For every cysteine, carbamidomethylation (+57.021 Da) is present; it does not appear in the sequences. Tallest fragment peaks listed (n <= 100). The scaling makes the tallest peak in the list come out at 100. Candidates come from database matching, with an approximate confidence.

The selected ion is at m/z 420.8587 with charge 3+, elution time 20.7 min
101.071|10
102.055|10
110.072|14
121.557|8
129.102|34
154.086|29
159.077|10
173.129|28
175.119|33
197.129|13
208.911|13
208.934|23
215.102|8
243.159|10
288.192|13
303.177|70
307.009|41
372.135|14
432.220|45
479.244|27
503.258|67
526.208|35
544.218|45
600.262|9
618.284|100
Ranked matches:
  SM[Oxidation]HATVDAEQR - very high, 99%
Modified residues: oxidation on M2 | Elemental formula: C49H81N17O20S | Theoretical neutral mass: 1259.5564 Da | Share of listed intensity explained: 64% | Bond coverage: 7 of 10 | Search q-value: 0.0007 | Protein match: ATP-binding protein (RAM_06050, A0A9R0NS94) | Observed mass: 1259.554 Da | Residues whose order the peaks leave open: S1-H3, A4-T5
Assignments:
618.284 → y5
303.177 → y2
503.258 → y4
544.218 → b5
432.220 → y3
526.208 → b5-H2O
175.119 → y1
372.135 → b3
110.072 → imm. H
102.055 → imm. E
101.071 → imm. Q
215.102 → int(VD)

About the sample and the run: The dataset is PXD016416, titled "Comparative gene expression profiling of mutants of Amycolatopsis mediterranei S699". The origin of the sample is Amycolatopsis mediterranei S699. Sample details: material: cells. Digestion was done with trypsin. The measurements were made on Q Exactive.